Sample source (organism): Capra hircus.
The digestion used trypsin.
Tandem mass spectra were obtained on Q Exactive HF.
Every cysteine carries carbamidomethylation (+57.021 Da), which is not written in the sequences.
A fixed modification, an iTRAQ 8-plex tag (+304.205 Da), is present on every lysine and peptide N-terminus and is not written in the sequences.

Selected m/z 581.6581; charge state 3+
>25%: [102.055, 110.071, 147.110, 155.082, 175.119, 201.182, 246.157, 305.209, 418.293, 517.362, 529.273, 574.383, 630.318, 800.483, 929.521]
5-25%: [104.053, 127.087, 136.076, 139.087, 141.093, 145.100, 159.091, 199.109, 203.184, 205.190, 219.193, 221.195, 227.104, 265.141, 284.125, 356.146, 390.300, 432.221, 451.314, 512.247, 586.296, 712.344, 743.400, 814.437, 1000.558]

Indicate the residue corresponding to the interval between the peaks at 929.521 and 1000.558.
The difference is 71.037, which corresponds to alanine (A), residue mass 71.037.

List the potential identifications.
LVGPEEALTPGEAR - confident, 99%

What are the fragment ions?
immonium E = 102.055, int GP-CO = 127.087, int GP = 155.082, y1 = 175.119, int TP = 199.109, int PE = 227.104, y2 = 246.157, y5++ = 265.141, int GPE = 284.125, intact tag = 305.209, int PEE = 356.146, a1 = 390.300, b1 = 418.293, y4 = 432.221, y5-NH3 = 512.247, b2 = 517.362, y5 = 529.273, b3 = 574.383, y6 = 630.318, y7 = 743.400, b5 = 800.483, y8 = 814.437, b6 = 929.521, b7 = 1000.558